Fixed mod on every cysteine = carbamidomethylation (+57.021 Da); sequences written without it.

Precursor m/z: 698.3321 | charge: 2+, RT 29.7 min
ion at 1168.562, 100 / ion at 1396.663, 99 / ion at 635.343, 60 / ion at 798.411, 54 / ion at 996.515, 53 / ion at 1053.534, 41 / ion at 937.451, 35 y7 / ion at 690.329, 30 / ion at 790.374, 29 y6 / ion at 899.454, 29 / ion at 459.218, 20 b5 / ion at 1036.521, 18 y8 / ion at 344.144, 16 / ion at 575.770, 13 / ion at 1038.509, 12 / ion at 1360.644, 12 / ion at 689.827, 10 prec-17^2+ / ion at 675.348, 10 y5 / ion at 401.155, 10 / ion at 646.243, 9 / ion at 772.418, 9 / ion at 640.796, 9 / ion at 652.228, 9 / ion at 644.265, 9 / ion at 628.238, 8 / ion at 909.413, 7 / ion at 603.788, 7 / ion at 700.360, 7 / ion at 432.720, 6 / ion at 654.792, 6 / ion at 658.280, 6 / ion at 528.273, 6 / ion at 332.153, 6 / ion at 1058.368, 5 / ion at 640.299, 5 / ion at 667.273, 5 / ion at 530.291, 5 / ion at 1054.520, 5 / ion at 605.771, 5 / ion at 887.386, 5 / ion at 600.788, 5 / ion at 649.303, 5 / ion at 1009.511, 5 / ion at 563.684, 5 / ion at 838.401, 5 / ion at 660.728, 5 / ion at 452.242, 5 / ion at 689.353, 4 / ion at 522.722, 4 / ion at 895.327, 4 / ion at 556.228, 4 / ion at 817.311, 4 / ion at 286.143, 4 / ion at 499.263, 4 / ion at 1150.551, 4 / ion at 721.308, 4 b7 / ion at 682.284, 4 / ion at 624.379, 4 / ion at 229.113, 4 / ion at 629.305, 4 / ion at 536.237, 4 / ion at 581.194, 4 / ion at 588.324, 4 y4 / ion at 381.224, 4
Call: SSGQVFDSNWIR
Reliability: highly likely, 90%
Elemental formula: C61H90N18O20
Theoretical neutral mass: 1394.6579 Da
Error: -5.9 ppm
Share of listed intensity explained: 15%
Bond coverage: 5 of 11
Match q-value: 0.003
Organism: Periconia digitata
Precursor neutral mass: 1394.650 Da
Another precursor seems to contribute: VEDGPTYFDVVR, charge 2, m/z 698.83; its peaks: 344.144 (b3), 798.411 (y6), 899.454 (y7), 996.515 (y8), 1053.534 (y9), 1168.562 (y10)

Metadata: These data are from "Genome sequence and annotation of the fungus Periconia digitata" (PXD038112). The sample was prepared from Periconia digitata. Sample details: strain: Y3 (CNCM I-4278); material: mycelium. The protein sample was treated with trypsin for digestion. What were the spectra measured on? timsTOF Pro.